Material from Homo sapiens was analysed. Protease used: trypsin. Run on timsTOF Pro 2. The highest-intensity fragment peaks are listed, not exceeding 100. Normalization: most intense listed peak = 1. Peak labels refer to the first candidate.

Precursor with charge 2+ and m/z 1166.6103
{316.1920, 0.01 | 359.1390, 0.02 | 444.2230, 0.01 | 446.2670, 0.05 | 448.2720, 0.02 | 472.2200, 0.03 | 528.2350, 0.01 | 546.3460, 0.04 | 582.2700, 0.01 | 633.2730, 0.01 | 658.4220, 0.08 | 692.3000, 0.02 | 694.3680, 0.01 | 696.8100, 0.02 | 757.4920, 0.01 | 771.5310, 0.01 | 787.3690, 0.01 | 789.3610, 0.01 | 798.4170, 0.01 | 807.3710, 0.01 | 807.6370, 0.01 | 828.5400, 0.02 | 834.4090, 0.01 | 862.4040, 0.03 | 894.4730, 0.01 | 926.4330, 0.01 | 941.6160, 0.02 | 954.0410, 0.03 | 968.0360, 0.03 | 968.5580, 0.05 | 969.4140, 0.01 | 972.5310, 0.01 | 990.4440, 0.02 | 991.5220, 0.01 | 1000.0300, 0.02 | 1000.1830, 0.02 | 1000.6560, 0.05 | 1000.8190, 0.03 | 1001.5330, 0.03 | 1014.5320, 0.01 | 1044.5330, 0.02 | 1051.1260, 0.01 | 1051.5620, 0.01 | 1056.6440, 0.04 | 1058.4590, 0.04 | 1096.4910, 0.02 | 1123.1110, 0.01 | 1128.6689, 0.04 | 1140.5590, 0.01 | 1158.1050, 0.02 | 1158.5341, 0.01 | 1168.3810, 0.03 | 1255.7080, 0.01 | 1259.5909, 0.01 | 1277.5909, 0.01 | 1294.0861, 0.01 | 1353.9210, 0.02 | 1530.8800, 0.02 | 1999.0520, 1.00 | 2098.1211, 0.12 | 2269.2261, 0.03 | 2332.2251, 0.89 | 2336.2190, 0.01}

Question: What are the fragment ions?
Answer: {"y4": 446.2670, "y6": 658.4220, "y7": 757.4920, "y8": 828.5400, "y9": 941.6160, "y10": 1056.6440, "y12": 1255.7080, "y18^2": 894.4730, "y20": 1999.0520, "y20^2": 1000.0300, "y21": 2098.1211, "y22^2": 1123.1110, "b6": 692.3000, "b8": 862.4040, "y20-CH4SO^2": 968.0360, "y20-NH3^2": 991.5220, "b5-NH3": 528.2350, "b7-H2O": 787.3690, "b13-NH3": 1259.5909, "a8": 834.4090, "precursor-NH3^2": 1158.1050, "precursor": 2332.2251, "internal-PNM[Oxidation]": 359.1390, "internal-PNM[Oxidation]I": 472.2200}

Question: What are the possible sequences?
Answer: SFVPNM[Oxidation]IGGASQADLAVLVISAR 99%

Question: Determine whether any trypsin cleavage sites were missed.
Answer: Zero.